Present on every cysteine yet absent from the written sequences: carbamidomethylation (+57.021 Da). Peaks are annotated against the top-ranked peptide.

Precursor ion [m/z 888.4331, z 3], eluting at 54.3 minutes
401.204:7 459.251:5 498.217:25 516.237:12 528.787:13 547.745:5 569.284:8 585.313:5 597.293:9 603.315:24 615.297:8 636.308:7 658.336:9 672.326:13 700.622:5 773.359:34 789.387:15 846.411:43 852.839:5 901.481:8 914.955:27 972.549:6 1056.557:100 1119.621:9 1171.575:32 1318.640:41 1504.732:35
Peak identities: 459.251: y5 | 603.315: y7 | 789.387: y8 | 846.411: y9 | 1056.557: y11 | 528.787: y11++ | 1171.575: y12 | 1318.640: y13 | 1504.732: y14 | 914.955: y18++ | 401.204: b4 | 516.237: b5 | 615.297: b6 | 672.326: b7 | 498.217: b5-H2O | 597.293: b6-H2O | 658.336: int. PGGLWF
Interpretation: [+27.9949]-LTGTDVGYPGGLWFDPLGWGSGSPAK
Match probability: 60%
Other candidates: LT[+27.9949]GTDVGYPGGLWFDPLGWGSGSPAK [15%]; LTGT[+27.9949]DVGYPGGLWFDPLGWGSGSPAK [15%]
The doubt is over which residue is modified.
Neutral mass: 2662.277 Da

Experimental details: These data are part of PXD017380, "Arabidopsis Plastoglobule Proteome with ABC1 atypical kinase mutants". Species: Arabidopsis thaliana. Conditions of this sample: strain: Col-0; time: 2.5 weeks growth; medium: soil, 16 hour photoperiod. The digestion used trypsin. The peptides were measured on Q Exactive.